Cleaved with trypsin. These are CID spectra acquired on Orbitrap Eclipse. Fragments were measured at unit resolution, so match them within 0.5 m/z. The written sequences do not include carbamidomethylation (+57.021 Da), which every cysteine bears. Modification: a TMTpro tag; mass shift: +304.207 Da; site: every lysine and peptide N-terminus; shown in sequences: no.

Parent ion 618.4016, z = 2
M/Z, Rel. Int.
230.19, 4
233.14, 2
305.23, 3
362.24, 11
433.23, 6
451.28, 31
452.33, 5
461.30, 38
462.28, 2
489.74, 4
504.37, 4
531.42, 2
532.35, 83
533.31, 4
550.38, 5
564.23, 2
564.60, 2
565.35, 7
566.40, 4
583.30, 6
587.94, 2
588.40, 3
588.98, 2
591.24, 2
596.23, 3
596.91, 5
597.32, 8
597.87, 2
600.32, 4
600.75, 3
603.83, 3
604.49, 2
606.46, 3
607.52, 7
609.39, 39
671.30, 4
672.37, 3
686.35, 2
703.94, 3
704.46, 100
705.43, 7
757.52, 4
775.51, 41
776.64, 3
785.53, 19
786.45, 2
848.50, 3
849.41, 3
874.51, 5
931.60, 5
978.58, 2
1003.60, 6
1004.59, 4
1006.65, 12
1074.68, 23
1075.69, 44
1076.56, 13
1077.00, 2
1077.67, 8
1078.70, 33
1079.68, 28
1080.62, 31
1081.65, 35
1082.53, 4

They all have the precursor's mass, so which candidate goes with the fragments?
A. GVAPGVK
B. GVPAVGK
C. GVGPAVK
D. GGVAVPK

A, GVAPGVK. b and y ions matched: 11 for A, 7 for B, 8 for C and 5 for D.

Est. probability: 0.99
Ion assignments:
362.24: b(1)
451.28: y(1)
452.33: y(1) isotope
461.30: b(2)
462.28: b(2) isotope
504.37: a(3)
532.35: b(3)
550.38: y(2)
607.52: y(3)
609.39: prec-H2O^2
686.35: b(5)
704.46: y(4)
705.43: y(4) isotope
775.51: y(5)
776.64: y(5) isotope
785.53: b(6)
786.45: b(6) isotope
874.51: y(6)